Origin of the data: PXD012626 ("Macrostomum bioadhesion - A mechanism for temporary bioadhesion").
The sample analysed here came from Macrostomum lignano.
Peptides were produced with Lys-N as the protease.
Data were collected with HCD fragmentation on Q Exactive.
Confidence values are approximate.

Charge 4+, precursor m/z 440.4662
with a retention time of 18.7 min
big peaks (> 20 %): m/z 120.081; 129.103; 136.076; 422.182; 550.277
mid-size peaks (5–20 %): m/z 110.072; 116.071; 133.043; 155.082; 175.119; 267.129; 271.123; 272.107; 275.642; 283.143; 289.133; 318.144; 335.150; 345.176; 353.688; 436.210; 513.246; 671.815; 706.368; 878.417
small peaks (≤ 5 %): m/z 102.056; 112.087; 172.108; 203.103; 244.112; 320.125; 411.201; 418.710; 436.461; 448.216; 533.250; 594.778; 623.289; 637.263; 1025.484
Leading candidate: KC[Carbamidomethyl]KPGYFGDGVKSC[Carbamidomethyl]R (confidence 99%)
Mods: carbamidomethylation on C2 and carbamidomethylation on C14
Error: +0.9 ppm
Precursor neutral mass: 1757.836 Da
Interpreted peaks: 112.087 (imm. R-NH3); 120.081 (imm. F); 133.043 (imm. C(cam)); 136.076 (imm. Y); 155.082 (internal PG); 175.119 (y1+); 267.129 (y4-NH3++); 271.123 (b2-H2O+); 272.107 (b2-NH3+); 275.642 (y4++); 289.133 (b2+); 318.144 (internal PGY); 320.125 (internal FGD); 335.150 (y2+); 345.176 (y6-NH3++); 353.688 (y6++); 411.201 (y7++); 422.182 (y3+); 436.210 (precursor-NH3++++); 436.461 (precursor-NH3++++ 13C); 448.216 (y12+++); 513.246 (y9++); 533.250 (y4-NH3+); 550.277 (y4+); 594.778 (y10++); 623.289 (y11++); 637.263 (internal PGYFGD); 671.815 (y12++); 706.368 (y6+); 878.417 (y8+); 1025.484 (y9+)